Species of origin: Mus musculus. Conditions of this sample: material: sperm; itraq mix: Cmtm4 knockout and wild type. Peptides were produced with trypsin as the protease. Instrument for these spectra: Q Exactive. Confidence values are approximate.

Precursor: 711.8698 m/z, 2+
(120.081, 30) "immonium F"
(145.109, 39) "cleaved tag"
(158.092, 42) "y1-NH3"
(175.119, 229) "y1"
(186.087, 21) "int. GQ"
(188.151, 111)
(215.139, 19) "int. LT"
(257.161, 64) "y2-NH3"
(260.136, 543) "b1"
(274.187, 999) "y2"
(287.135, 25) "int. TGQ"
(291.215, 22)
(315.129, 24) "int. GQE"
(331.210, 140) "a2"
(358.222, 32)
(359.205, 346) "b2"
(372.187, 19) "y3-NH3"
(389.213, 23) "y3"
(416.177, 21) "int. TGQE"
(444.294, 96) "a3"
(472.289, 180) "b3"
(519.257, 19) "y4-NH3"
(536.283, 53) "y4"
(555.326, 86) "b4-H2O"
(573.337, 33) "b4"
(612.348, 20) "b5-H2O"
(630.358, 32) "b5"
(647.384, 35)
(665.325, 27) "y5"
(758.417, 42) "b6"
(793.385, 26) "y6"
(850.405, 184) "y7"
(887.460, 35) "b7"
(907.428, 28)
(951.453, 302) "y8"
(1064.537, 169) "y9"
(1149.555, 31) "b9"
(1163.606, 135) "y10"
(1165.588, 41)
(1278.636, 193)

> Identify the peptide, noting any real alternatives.
(+144.10)-DVLTGQEFDVR
Estimated probability: 0.99
Next best: none close